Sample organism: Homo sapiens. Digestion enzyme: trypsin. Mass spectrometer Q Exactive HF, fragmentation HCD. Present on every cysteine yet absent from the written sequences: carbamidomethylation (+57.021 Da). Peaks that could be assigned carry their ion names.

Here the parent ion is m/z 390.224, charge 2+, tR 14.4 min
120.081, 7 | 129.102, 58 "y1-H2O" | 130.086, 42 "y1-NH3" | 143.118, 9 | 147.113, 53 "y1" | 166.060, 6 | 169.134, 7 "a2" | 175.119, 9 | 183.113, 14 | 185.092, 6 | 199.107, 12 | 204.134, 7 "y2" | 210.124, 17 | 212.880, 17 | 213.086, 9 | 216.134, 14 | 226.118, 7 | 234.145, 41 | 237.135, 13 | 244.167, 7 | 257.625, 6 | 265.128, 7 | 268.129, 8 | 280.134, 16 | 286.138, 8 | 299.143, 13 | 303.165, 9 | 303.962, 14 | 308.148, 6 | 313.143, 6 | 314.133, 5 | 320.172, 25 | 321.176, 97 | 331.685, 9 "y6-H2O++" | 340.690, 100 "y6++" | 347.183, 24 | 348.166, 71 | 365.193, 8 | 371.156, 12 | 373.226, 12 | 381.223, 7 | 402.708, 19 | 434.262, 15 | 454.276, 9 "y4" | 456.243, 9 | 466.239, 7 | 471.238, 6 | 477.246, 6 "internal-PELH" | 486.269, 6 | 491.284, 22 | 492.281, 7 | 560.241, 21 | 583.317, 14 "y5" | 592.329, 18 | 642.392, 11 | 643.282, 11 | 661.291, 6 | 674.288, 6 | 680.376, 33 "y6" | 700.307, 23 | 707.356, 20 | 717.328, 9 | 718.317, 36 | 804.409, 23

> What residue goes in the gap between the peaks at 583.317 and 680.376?
Gap: 97.059 | Match: proline (P) | Residue mass: 97.053

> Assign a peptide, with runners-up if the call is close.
{"VPELHGK": 0.95}

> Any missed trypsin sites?
Zero missed sites.

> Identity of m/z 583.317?
Ion: y5. m/z: 583.317. Corresponds to the last 5 residues (ELHGK), charge 1+.